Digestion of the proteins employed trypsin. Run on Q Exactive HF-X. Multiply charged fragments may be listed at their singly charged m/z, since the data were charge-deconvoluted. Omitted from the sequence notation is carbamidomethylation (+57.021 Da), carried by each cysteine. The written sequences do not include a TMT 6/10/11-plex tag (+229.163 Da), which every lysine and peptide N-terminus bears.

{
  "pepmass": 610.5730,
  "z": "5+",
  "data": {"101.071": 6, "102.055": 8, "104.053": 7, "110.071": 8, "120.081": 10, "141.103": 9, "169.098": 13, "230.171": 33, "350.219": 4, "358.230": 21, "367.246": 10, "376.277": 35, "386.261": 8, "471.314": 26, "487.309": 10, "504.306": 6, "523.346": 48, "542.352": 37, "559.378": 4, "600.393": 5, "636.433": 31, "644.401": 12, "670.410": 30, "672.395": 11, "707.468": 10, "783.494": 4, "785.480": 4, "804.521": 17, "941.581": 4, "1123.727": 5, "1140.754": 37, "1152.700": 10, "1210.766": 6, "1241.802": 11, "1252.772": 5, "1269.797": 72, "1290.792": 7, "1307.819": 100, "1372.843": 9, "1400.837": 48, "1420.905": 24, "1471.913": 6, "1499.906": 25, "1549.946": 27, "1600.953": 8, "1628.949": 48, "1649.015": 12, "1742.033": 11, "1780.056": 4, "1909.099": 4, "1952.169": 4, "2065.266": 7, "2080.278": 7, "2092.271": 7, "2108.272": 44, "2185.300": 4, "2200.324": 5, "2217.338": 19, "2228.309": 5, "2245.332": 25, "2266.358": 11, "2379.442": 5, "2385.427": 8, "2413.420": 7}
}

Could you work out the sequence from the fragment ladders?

For precursor m/z 610.5730 and charge 5+: neutral mass 3047.829 Da.

y fragments, read from the C-terminus, starting with one water and one proton (19.018):
y1 376.277: +357.259 = K(+229.16)
y2 523.346: +147.069 = F
y3 636.433: +113.087 = L/I
y4 707.468: +71.035 = A
y5 804.521: +97.053 = P
y6 941.581: +137.060 = H
y8 1210.766: +269.185 = possibly L/I + R
y9 1307.819: +97.053 = P
y10 1420.905: +113.086 = L/I
y11 1549.946: +129.041 = E
y12 1649.015: +99.069 = V
y13 1780.056: +131.041 = M
y14 1909.099: +129.043 = E
y15 2266.358: +357.259 = K(+229.16)
y16 2379.442: +113.084 = L/I
From: last y ion; to: whole peptide (MH+); difference: 669.39 = a stretch that the mass alone does not identify

Take a proton (1.007) as the start and read the b series from the N-terminus:
b1 358.230: +357.223 = Q with the terminal +229.16
b2 471.314: +113.084 = L/I
b3 542.352: +71.038 = A
b4 670.410: +128.058 = Q
b5 783.494: +113.084 = L/I
b6 1140.754: +357.260 = K(+229.16)
b7 1269.797: +129.043 = E
b8 1400.837: +131.040 = M
b9 1499.906: +99.069 = V
b10 1628.949: +129.043 = E
b11 1742.033: +113.084 = L/I
b13 1952.169: +210.136 = possibly L/I + P
b14 2108.272: +156.103 = R
b15 2245.332: +137.060 = H
b17 2413.420: +168.088 = possibly A + P
Difference between MH+ less water and the last b ion: 617.41 = a stretch that the mass alone does not identify

Between the cleavages of b 1952.169 and y 1210.766, by the precursor mass: 113.09 = L/I

Match: QLAQIKEMVELPLRHPALFK, calculated mass 3047.829 Da. The ladders do not distinguish L from I.

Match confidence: 99%
Marked peaks:
y9	1307.82
b7	1269.80
y2	523.35
b8	1400.84
b10	1628.95
b14	2108.27
b6	1140.75
b3	542.35
y1	376.28
whole tag	230.17
y3	636.43
b4	670.41
y11	1549.95
b2	471.31
b9	1499.91
b15	2245.33
y10	1420.91
b1	358.23
a15	2217.34
y5	804.52
int PA	169.10
y12	1649.02
b11	1742.03
a7	1241.80
int PLRHPA	672.40
y15	2266.36
int KE	487.31
imm F	120.08
y4	707.47
int PLR	367.25
int PA-CO	141.10
a8	1372.84
a10	1600.95
imm H	110.07
imm E	102.06
a17	2385.43
b17	2413.42
imm M	104.05
y9-NH3	1290.79
a14	2080.28
imm Q	101.07
y8	1210.77
int PLRH	504.31
a9	1471.91
b6-NH3	1123.73
int IKE	600.39
y16	2379.44
b15-NH3	2228.31
b7-NH3	1252.77
b13	1952.17
y13	1780.06
y6	941.58
y14	1909.10
b5	783.49